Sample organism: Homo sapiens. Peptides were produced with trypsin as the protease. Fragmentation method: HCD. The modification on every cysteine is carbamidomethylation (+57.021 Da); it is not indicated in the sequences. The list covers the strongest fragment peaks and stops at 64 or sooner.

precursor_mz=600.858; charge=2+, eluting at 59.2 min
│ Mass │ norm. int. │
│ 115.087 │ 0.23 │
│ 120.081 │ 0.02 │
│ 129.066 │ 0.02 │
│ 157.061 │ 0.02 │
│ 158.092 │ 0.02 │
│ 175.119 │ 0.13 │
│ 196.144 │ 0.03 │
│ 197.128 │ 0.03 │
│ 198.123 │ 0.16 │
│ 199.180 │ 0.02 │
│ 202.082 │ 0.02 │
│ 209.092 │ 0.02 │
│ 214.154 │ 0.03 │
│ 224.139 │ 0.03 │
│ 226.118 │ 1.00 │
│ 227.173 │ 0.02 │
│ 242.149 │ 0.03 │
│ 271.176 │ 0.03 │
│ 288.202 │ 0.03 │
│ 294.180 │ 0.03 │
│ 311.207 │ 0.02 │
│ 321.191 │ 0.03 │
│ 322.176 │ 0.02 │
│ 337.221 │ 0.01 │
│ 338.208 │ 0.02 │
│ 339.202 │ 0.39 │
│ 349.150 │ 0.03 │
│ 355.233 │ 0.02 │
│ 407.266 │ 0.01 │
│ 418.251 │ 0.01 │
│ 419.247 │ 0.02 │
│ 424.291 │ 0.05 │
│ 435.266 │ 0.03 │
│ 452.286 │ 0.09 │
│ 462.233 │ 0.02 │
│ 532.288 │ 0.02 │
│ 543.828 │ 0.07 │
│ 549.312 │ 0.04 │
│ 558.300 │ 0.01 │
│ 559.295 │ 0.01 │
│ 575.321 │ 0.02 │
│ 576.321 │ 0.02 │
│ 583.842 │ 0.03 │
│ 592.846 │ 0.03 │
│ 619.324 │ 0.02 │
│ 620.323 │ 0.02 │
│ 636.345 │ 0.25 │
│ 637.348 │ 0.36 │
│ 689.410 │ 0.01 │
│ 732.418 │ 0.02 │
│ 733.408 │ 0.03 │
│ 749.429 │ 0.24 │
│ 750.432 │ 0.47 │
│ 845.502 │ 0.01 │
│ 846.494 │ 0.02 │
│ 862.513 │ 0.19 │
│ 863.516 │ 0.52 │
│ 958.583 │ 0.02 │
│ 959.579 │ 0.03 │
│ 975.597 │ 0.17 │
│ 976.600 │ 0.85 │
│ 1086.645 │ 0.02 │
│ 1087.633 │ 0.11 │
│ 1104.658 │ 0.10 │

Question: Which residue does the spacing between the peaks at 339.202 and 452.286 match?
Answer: Observed 113.084, residue mass 113.084, matched to leucine or isoleucine (L/I).

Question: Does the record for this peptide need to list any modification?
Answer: Nope.

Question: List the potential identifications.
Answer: PQLLISNFIR - 0.99

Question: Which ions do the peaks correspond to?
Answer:
120.081,imm(F)
158.092,y1-NH3
175.119,y1
198.123,a2
202.082,SN internal
209.092,b2-NH3
214.154,QL-CO internal
226.118,b2
242.149,QL internal
271.176,y2-NH3
288.202,y2
311.207,a3
321.191,b3-H2O
322.176,b3-NH3
339.202,b3
349.150,SNF internal
355.233,QLL internal
424.291,a4
435.266,y3
452.286,b4
462.233,ISNF internal
532.288,y4-NH3
549.312,y4
619.324,y5-NH3
636.345,y5
749.429,y6
862.513,y7
975.597,y8